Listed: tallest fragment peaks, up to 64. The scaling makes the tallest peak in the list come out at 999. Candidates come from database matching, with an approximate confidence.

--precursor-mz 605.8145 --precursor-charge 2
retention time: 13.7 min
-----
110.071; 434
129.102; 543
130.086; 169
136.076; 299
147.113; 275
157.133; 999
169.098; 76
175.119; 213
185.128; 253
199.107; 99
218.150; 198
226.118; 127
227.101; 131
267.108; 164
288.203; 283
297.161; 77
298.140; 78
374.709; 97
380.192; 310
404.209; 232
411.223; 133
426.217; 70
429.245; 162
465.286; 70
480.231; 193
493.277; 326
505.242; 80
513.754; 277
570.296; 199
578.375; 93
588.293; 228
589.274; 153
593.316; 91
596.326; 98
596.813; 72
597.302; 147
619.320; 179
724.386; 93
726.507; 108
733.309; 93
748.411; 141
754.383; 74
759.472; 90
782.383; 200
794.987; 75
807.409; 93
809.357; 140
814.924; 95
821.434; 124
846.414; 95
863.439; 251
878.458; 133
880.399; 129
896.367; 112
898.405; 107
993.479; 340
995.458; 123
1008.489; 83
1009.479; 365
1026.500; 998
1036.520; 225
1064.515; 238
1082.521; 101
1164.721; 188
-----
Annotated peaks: a2 = 157.133; y8 = 1026.500; y1-H2O = 129.102; y8-NH3 = 1009.479; b8 = 993.479; Y immonium = 136.076; y8++ = 513.754; y1 = 147.113; b2 = 185.128; y7 = 863.439; b9 = 1064.515; a9 = 1036.520; b6 = 782.383; y9++ = 570.296; y2 = 218.150; b5 = 619.320; y1-NH3 = 130.086; y4 = 429.245; prec-NH3++ = 597.302; y6 = 748.411; y6++ = 374.709; y7-NH3 = 846.414; y8-H2O = 1008.489; y8-NH3++ = 505.242; a6 = 754.383; prec-H2O++ = 596.813
Best hit: AIYDRYPNAK 99%
Modified residues: none; Molecular formula: C55H83N15O16; Precursor error: +0.2 ppm; Cleavages seen: 8 of 9; Source protein: Phosphomethylpyrimidine synthase (thiC, B2UN46); Species: Akkermansia muciniphila; Observed mass: 1209.614 Da; Residues whose order the peaks leave open: P7-N8

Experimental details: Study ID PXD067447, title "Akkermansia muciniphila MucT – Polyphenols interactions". Species sampled: Akkermansia muciniphila ATCC BAA-835. The sample: strain: MucT (ATCC BAA-835); material: cells; medium: basal medium; treatment: vehicle control; time: 21 h. The protein sample was treated with trypsin for digestion. MS2 spectra: HCD, acquired on Orbitrap Exploris 480.